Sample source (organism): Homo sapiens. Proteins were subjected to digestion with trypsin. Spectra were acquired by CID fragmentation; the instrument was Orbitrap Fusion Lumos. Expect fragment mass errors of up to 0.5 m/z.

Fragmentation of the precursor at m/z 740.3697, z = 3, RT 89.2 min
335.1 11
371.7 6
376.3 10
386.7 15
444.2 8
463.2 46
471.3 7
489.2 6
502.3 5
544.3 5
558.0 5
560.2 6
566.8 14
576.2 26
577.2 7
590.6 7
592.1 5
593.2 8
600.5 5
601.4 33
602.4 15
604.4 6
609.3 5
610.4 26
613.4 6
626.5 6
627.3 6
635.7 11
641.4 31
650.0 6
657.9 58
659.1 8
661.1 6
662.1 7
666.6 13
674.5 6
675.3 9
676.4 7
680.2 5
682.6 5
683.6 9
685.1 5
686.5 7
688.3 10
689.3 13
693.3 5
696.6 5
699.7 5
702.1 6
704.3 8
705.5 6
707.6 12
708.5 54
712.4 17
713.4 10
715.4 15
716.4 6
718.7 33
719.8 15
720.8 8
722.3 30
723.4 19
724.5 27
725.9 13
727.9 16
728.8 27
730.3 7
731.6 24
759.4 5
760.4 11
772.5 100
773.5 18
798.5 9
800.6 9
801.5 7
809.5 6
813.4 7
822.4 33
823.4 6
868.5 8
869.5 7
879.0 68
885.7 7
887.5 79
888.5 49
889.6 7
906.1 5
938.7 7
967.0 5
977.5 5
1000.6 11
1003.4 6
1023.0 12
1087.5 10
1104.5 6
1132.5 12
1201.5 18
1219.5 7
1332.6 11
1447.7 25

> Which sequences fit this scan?
#1 [+229.1629]-AGIMSAQDESLDPVIQC[+57.0215]R	0.99

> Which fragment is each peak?
ion	m/z
y6	772.5
y7	887.5
b15 2+	879.0
y3	463.2
b10-H2O 2+	601.4
b14 2+	822.4
b12 2+	724.5
b10 2+	610.4
y4	576.2
b12	1447.7
b10-H2O	1201.5
y6 isotope	773.5
y6 2+	386.7
b12-H2O 2+	715.4
b9 2+	566.8
y11 2+	666.6
b5	689.3
b17 2+	1023.0
b9	1132.5
b11	1332.6
y2	335.1
y8	1000.6
b6	760.4
y9	1087.5
y14-H2O 2+	800.6
y5	675.3
y7 2+	444.2
y4 isotope	577.2
b3	471.3
y12 2+	730.3
b14-H2O 2+	813.4
b10	1219.5
y14 2+	809.5
b8	1003.4
y9 2+	544.3

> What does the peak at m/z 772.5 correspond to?
The peak at m/z 772.5 is the ion y6, which here means the last 6 residues (PVIQCR), charge 1+.

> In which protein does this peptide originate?
Homologous recombination OB-fold protein (HROB, Q8N3J3), residues 220 to 237.